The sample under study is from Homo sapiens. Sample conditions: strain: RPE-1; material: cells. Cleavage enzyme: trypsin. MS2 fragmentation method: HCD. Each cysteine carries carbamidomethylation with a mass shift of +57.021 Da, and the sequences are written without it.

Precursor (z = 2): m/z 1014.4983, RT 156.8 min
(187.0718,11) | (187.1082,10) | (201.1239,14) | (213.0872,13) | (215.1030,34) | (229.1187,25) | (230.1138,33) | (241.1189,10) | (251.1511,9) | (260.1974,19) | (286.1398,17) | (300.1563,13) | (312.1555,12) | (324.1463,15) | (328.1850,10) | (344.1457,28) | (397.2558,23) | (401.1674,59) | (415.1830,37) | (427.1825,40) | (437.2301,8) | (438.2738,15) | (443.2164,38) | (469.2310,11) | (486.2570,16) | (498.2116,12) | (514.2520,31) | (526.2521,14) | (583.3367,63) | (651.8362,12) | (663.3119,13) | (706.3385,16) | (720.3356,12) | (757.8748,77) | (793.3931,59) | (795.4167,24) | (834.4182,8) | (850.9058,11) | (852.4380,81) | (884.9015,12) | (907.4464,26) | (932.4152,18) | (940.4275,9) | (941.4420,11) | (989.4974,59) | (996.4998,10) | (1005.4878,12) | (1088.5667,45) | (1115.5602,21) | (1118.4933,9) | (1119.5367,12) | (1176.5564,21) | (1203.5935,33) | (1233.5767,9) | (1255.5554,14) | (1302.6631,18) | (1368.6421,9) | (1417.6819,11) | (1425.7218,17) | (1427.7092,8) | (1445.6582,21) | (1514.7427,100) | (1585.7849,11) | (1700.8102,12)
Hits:
1. VDIDAPDVDVHGPDWHLK (prob. 70%)
2. VDIN[Deamidated]APDVDVHGPDWHLK (prob. 20%)
Assignments under the best match:
260.1974  y_2
397.2558  y_3
583.3367  y_4
795.4167  y_6
852.4380  y_7
989.4974  y_8
1088.5667  y_9
1203.5935  y_10
1302.6631  y_11
651.8362  y_11 2+
1417.6819  y_12
1514.7427  y_13
757.8748  y_13 2+
1585.7849  y_14
793.3931  y_14 2+
1700.8102  y_15
850.9058  y_15 2+
907.4464  y_16 2+
215.1030  b_2
328.1850  b_3
443.2164  b_4
514.2520  b_5
940.4275  b_9
1176.5564  b_11
1233.5767  b_12
1445.6582  b_14
884.9015  b_16 2+
941.4420  b_17 2+
187.1082  a_2
486.2570  a_5
1005.4878  parent-H2O 2+
187.0718  internal DA
201.1239  internal DI-CO
213.0872  internal PD
229.1187  internal DI
251.1511  internal HL
300.1563  internal IDA
312.1555  internal PDV
324.1463  internal WH
344.1457  internal DID
415.1830  internal DIDA
427.1825  internal PDVD
437.2301  internal WHL
526.2521  internal PDVDV
663.3119  internal PDVDVH